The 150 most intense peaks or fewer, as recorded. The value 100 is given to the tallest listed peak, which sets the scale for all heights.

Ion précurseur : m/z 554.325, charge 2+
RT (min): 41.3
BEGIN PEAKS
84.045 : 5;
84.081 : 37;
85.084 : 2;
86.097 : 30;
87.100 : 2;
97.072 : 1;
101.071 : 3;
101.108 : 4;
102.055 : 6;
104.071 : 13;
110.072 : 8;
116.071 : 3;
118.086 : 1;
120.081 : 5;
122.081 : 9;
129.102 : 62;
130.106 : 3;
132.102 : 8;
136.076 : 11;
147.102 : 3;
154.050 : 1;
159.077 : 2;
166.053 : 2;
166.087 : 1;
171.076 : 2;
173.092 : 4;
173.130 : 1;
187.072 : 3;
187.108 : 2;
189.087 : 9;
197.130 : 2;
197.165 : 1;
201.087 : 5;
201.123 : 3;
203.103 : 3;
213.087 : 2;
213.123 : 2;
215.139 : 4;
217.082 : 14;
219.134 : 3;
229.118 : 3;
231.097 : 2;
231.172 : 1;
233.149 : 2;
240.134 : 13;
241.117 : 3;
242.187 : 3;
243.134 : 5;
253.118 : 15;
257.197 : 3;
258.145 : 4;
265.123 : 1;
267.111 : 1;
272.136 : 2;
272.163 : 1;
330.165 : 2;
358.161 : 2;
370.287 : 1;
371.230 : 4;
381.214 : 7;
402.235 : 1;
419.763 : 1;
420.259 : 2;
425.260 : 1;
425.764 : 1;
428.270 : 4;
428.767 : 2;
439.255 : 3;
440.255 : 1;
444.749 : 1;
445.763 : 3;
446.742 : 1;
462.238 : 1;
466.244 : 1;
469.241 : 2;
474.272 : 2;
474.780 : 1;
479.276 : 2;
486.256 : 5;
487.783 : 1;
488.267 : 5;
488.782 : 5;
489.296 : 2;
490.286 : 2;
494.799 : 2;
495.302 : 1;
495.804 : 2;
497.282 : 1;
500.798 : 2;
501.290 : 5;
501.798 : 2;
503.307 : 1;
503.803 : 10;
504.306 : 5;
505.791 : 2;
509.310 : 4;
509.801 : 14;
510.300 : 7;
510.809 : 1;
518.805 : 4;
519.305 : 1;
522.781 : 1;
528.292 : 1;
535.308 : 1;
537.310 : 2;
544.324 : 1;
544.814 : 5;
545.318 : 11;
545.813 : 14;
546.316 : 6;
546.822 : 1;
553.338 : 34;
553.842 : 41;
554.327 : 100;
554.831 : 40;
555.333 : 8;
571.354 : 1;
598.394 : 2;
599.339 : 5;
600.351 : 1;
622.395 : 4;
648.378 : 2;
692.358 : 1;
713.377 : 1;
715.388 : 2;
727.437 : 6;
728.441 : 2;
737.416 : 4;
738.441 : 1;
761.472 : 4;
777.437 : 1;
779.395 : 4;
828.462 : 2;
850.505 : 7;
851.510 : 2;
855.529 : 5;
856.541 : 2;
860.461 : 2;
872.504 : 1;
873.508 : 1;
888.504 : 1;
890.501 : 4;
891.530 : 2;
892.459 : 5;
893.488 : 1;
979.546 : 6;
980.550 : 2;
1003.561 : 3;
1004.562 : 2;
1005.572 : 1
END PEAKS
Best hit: KEIDIKKYA
Assignment confidence: high
Runners-up: none
Calculated monoisotopic mass: 1106.6336 Da | Bond coverage: 8 of 8 | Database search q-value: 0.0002 | Organism: Homo sapiens | Precursor neutral mass: 1106.635 Da
Peaks accounted for: 253.118 = y2; 381.214 = y3; 509.310 = y4; 622.395 = y5; 737.416 = y6; 850.505 = y7; 979.546 = y8; 258.145 = b2; 371.230 = b3; 486.256 = b4; 599.339 = b5; 727.437 = b6; 855.529 = b7; 428.270 = b7++; 509.801 = b8++; 240.134 = b2-H2O; 241.117 = b2-NH3; 500.798 = b8-H2O++; 501.290 = b8-NH3++; 101.108 = a1; 545.318 = parent-H2O++; 545.813 = parent-NH3++; 554.327 = parent++; 358.161 = EID internal; 420.259 = KKY internal; 84.045 = imm. E-H2O; 84.081 = imm. K-NH3; 86.097 = imm. L/I; 102.055 = imm. E; 136.076 = imm. Y; 85.084 = imm. K-NH3 iso1; 87.100 = imm. L/I iso1; 510.300 = b8++ iso1; 546.316 = parent-NH3++ iso1; 546.822 = parent-NH3++ iso2; 554.831 = parent++ iso1; 555.333 = parent++ iso2; 728.441 = b6 iso1; 851.510 = y7 iso1; 980.550 = y8 iso1

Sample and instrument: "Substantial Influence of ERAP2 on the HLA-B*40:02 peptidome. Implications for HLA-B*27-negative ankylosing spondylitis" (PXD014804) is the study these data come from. Origin (species): Homo sapiens. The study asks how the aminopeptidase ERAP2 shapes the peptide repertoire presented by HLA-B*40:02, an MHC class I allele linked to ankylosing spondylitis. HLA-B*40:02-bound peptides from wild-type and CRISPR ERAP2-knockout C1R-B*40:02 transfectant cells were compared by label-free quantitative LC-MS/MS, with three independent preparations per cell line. Experimental condition: strain: HMy2.C1R transfected with HLA-B*40:02; material: B lymphoblastoid cells; extract: HLA class I-bound peptides (W6/32 immunoaffinity, acid elution). Sample preparation did not include digestion with a protease. MS/MS on Q Exactive, fragmentation by HCD.